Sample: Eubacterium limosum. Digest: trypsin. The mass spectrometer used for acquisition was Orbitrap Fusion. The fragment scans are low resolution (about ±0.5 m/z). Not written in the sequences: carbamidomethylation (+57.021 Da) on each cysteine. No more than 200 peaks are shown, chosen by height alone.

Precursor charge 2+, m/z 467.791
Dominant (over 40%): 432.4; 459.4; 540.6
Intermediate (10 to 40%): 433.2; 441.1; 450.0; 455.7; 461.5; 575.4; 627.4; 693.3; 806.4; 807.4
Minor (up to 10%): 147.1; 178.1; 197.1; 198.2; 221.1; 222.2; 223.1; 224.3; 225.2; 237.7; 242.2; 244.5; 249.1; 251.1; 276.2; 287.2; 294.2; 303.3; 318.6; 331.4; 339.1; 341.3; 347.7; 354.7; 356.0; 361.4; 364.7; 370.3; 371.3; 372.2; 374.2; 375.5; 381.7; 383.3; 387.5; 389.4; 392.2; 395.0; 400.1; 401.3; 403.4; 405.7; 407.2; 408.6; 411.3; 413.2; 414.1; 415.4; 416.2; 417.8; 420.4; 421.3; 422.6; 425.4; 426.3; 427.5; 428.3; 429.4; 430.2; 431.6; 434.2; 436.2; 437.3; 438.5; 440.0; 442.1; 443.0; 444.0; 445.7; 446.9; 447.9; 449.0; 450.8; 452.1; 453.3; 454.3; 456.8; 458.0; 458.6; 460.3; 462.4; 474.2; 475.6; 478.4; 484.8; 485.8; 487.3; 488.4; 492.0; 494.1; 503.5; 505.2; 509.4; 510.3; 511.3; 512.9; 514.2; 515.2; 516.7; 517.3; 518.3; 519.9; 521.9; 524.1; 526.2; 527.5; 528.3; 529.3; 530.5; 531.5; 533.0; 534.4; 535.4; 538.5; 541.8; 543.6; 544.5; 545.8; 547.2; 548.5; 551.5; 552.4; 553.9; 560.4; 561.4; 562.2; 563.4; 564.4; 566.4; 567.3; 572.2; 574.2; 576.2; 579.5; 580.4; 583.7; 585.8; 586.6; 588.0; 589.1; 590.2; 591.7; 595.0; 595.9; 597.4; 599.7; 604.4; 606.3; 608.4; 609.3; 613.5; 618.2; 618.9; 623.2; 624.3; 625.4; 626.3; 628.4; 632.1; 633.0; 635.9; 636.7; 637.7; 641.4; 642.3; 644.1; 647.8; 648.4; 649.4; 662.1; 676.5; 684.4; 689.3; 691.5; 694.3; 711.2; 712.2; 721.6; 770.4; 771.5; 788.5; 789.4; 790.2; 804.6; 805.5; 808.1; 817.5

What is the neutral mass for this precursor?
The calculation (m/z − 1.00728) × 2 returns 933.567 Da.

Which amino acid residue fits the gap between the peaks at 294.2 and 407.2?
Peak-to-peak difference 113.0; matches leucine or isoleucine (L/I), residue mass 113.1.

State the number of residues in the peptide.
The peptide has 8 residues.

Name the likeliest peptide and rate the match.
1. KLNTAIFK (98%)

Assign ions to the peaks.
[(147.1, "y1"), (294.2, "y2"), (407.2, "y3"), (693.3, "y6"), (806.4, "y7"), (641.4, "b6"), (624.3, "b6-17"), (458.6, "prec-18^2"), (625.4, "b6-17 13C"), (642.3, "b6 13C"), (694.3, "y6 13C"), (807.4, "y7 13C")]

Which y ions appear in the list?
y1, y2, y3, y6 and y7.